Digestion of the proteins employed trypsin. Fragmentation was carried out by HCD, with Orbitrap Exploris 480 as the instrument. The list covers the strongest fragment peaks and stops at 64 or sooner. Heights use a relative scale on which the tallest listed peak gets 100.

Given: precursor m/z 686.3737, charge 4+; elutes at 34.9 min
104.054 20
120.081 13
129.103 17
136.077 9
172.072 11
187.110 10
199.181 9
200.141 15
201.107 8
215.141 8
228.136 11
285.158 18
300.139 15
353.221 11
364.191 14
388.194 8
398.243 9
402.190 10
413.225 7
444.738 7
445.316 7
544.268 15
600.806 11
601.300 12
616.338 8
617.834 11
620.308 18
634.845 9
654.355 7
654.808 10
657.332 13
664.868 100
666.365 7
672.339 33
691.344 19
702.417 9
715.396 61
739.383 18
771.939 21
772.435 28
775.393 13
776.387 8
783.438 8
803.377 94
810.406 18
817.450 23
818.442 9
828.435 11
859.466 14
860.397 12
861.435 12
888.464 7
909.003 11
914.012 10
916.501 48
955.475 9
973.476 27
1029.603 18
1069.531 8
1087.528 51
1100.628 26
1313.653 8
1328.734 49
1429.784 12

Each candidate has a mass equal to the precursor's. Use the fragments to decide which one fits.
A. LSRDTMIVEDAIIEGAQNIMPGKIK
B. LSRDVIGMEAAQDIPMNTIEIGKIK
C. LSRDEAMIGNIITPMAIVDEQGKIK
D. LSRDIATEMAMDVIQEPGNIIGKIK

It's C: LSRDEAMIGNIITPMAIVDEQGKIK. Matched fragment ions of the b and y series: 3 for A, 2 for B, 22 for C and 2 for D.

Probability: 99%
Fragment matches: 445.316 y4+ | 702.417 y6+ | 817.450 y7+ | 916.501 y8+ | 1029.603 y9+ | 1100.628 y10+ | 616.338 y11++ | 1328.734 y12+ | 664.868 y12++ | 1429.784 y13+ | 715.396 y13++ | 771.939 y14++ | 914.012 y17++ | 601.300 b5+ | 672.339 b6+ | 803.377 b7+ | 402.190 b7++ | 973.476 b9+ | 1087.528 b10+ | 544.268 b10++ | 600.806 b11++ | 828.435 b23+++ | 129.103 y1-H2O+ | 955.475 b9-H2O+ | 1069.531 b10-H2O+ | 172.072 int. GN | 200.141 int. NI-CO | 215.141 int. IT | 228.136 int. NI | 285.158 int. IGN | 300.139 int. PMA | 398.243 int. IGNI | 413.225 int. PMAI | 104.054 imm M | 772.435 y14++ 13C